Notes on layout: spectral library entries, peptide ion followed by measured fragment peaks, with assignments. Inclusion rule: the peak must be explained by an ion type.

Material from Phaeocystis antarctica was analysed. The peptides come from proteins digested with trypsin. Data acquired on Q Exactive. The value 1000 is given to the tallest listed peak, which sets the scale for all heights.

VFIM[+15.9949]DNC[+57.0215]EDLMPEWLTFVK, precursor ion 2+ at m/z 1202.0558
ion 199.108: 51 (int PE-CO)
ion 219.148: 292 (a2)
ion 227.103: 71 (int PE)
ion 246.181: 56 (y2)
ion 247.143: 399 (b2)
ion 249.121: 37 (int TF)
ion 261.126: 55 (int IM[+15.9949])
ion 263.069: 77 (int M[+15.9949]D)
ion 275.080: 42 (int NC[+57.0215])
ion 360.227: 82 (b3)
ion 376.151: 67 (int IM[+15.9949]D)
ion 393.247: 156 (y3)
ion 413.180: 209 (int PEW)
ion 494.300: 276 (y4)
ion 526.265: 58 (int PEWL)
ion 607.378: 197 (y5)
ion 719.311: 49 (b6-NH3)
ion 793.459: 141 (y6)
ion 1019.555: 1000 (y8)
ion 1150.598: 273 (y9)
ion 1263.667: 161 (y10)
ion 1378.693: 77 (y11)
ion 1667.777: 60 (y13)
ion 1896.865: 64 (y15)
Confidence in the match: secure

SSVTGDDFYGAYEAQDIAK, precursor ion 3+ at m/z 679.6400
ion 147.113: 647 (y1)
ion 175.071: 208 (b2)
ion 200.138: 189 (y2-H2O)
ion 201.124: 812 (y2-NH3)
ion 218.149: 505 (y2)
ion 256.128: 536 (b3-H2O)
ion 274.102: 197 (int TGD)
ion 288.083: 98 (int GDD)
ion 292.129: 183 (int YGA)
ion 300.155: 120 (int DIA)
ion 315.130: 395 (int AQD)
ion 331.233: 274 (y3)
ion 357.175: 100 (b4-H2O)
ion 375.188: 114 (b4)
ion 389.129: 476 (int TGDD)
ion 446.260: 394 (y4)
ion 557.298: 150 (y5-NH3)
ion 574.319: 316 (y5)
ion 645.357: 1000 (y6)
ion 774.401: 950 (y7)
ion 791.325: 98 (b8-H2O)
ion 809.327: 104 (b8)
ion 937.462: 610 (y8)
ion 1008.495: 272 (y9)
ion 1065.520: 693 (y10)
ion 1228.592: 214 (y11)
Confidence in the match: secure

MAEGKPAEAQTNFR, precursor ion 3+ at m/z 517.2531
ion 112.087: 27 (immonium R-NH3)
ion 120.081: 55 (immonium F)
ion 129.112: 46 (immonium R)
ion 158.092: 105 (y1-NH3)
ion 175.090: 504 (a2)
ion 175.119: 421 (y1)
ion 203.085: 192 (b2)
ion 258.108: 31 (int AEG)
ion 297.156: 48 (int EGK-H2O)
ion 298.139: 42 (int PAE)
ion 315.167: 56 (int EGK)
ion 322.187: 56 (y2)
ion 369.176: 49 (int PAEA)
ion 386.205: 47 (int AEGK)
ion 436.230: 107 (y3)
ion 537.276: 280 (y4)
ion 648.309: 49 (y5-NH3)
ion 665.335: 240 (y5)
ion 736.367: 174 (y6)
ion 865.412: 126 (y7)
ion 1015.491: 45 (y9-H2O)
ion 1016.477: 54 (y9-NH3)
ion 1033.505: 1000 (y9)
Confidence in the match: secure